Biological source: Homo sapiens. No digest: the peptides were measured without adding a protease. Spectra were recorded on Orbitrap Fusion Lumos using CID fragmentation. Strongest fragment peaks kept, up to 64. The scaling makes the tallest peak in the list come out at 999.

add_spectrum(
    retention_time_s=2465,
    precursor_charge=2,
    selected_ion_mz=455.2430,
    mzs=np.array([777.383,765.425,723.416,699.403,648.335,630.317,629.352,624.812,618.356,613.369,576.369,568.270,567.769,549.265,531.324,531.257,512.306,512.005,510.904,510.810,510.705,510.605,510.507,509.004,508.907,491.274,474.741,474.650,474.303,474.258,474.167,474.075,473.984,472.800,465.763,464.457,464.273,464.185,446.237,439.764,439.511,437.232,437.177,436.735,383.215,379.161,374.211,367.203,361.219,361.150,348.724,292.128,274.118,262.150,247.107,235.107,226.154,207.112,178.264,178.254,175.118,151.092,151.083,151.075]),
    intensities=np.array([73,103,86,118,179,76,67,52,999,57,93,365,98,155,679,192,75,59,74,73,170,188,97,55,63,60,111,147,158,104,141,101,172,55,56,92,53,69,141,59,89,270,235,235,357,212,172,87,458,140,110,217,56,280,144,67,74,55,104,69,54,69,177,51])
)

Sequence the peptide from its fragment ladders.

The precursor is at m/z 455.2430, its charge is 2+, and its neutral mass is 908.471 Da.

y series, read from the C-terminus, starting from water plus a proton (19.018):
y1 175.118: +156.100 = R
y2 262.150: +87.032 = S
y3 361.219: +99.069 = V
y4 474.303: +113.084 = L/I
y5 531.324: +57.021 = G
y6 618.356: +87.032 = S
y7 765.425: +147.069 = F
From the last y ion to the whole peptide (MH+): 144.05 = possibly G + S

b series, read from the N-terminus, beginning at a proton (1.007):
b ion 292.128: +291.121 = possibly Q + Y
b ion 379.161: +87.033 = S
b ion 549.265: +170.104 = possibly A + V, or G + L/I
b ion 648.335: +99.070 = V
MH+ - H2O - last b ion: 243.13 = possibly D + K, or R + S

From these steps alone: [144.05 Da]FSGLVSR. Read L as L or I.

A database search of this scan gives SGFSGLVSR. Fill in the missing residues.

144.05 Da is SG, whose residues add up to 144.053.
Its calculated mass is 908.472 Da, and the precursor gives 908.471.

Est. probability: 0.99
Marked peaks: 175.118 -> y1; 207.112 -> int(FS-28); 235.107 -> int(FS); 262.150 -> y2; 274.118 -> b3-18; 292.128 -> b3; 361.150 -> b4-18; 361.219 -> y3; 374.211 -> y7-18^2; 379.161 -> b4; 383.215 -> y7^2; 446.237 -> precursor-18^2; 474.303 -> y4; 531.257 -> b6-18; 531.324 -> y5; 549.265 -> b6; 618.356 -> y6; 630.317 -> b7-18; 648.335 -> b7; 765.425 -> y7